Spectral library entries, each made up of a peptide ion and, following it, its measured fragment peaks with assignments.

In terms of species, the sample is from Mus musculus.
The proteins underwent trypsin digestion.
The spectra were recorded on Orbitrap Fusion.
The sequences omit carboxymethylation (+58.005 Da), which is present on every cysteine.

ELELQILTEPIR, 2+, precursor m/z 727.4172
128.071 : 14
129.103 : 23
136.076 : 100
173.496 : 48
175.120 : 26 y1+
214.083 : 30
215.140 : 36 a2+
225.125 : 22 b2-H2O+
242.152 : 20
243.134 : 21 b2+
283.146 : 14
293.125 : 38
300.122 : 21
311.137 : 79
318.130 : 17
354.169 : 18 b3-H2O+
372.179 : 22 b3+
385.259 : 29 y3+
424.222 : 17
495.261 : 19
615.352 : 48 y5+
705.323 : 18
715.346 : 22
716.361 : 15
729.436 : 19
732.853 : 25
733.351 : 33
733.834 : 17
741.841 : 18
782.381 : 22
791.386 : 25
798.384 : 19
815.380 : 20
841.522 : 83 y7+
886.508 : 18
899.426 : 19
969.582 : 43 y8+
1069.554 : 16
1082.671 : 36 y9+
1211.702 : 16 y10+
Probability: 99%

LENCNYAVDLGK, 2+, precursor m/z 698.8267
129.103 : 17 y1-H2O+
136.076 : 26 Y immonium
147.114 : 11 y1+
194.082 : 10
201.125 : 27 internal-DL-CO
204.136 : 50 y2+
207.115 : 11
215.140 : 100 a2+
229.120 : 51 internal-DL
232.142 : 26
243.136 : 65 b2+
248.072 : 20 internal-NC-CO
276.067 : 25 internal-NC
300.157 : 36
317.221 : 47 y3+
357.179 : 15 b3+
390.112 : 9 internal-NCN
432.249 : 74 y4+
434.203 : 18
435.225 : 11
531.318 : 47 y5+
533.272 : 12
553.175 : 13 internal-NCNY
602.356 : 77 y6+
620.305 : 50
765.420 : 54 y7+
806.385 : 87
862.438 : 10 y8-NH3+
879.463 : 45 y8+
917.416 : 13
934.442 : 42
1040.480 : 42 y9+
1050.469 : 12
1051.536 : 13
1097.511 : 28
1137.500 : 16 y10-NH3+
1154.522 : 79 y10+
1168.543 : 36
1283.567 : 14 y11+
1294.533 : 13
Probability: 99%

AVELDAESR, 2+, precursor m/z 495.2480
102.055 : 15 E immonium
110.072 : 36
120.081 : 13
129.103 : 61
130.087 : 28
136.076 : 29
143.119 : 82 a2+
147.113 : 42
171.114 : 42 b2+
173.471 : 26
175.120 : 46 y1+
187.145 : 39
197.129 : 14
201.124 : 12
207.115 : 12
209.106 : 12
214.120 : 32
215.141 : 15
235.145 : 15
262.151 : 28 y2+
300.157 : 12 b3+
391.199 : 13 y3+
462.237 : 42 y4+
474.164 : 20
478.241 : 14
489.568 : 12
571.321 : 12
577.264 : 49 y5+
658.356 : 13
675.300 : 19
676.306 : 44
688.385 : 12
690.351 : 45 y6+
691.344 : 14
698.322 : 15
775.375 : 13
801.385 : 13 y7-H2O+
819.389 : 100 y7+
832.419 : 12
851.421 : 15
Probability: 99%